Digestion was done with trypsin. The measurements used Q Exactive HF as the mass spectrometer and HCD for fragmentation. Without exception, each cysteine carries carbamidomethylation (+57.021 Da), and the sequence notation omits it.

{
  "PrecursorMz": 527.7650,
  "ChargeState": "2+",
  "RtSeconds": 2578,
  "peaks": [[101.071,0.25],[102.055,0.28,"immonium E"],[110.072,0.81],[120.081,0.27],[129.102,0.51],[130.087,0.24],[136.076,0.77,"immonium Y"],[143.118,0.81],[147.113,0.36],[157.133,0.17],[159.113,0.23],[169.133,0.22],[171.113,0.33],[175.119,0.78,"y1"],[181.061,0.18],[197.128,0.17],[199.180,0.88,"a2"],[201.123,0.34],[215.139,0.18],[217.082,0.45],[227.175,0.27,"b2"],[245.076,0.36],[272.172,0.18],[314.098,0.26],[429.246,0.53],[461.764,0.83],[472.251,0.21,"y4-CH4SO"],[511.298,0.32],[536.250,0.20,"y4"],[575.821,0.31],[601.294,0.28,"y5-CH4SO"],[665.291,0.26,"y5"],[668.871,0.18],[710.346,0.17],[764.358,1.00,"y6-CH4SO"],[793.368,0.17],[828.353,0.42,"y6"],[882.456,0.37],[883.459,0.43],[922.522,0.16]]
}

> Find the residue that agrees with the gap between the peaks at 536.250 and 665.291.
That is a gap of 129.041, so it matches glutamate (E) (residue mass 129.043).

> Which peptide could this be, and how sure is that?
LLYEM(ox)VDR (99%)

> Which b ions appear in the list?
b2.

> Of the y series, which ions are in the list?
y1, y4, y5 and y6.

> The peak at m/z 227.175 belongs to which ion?
At m/z 227.175: b2, corresponding to the first 2 residues (LL), charge 1+.

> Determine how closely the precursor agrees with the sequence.
theoretical_mz=527.7655; error=-1.0 ppm.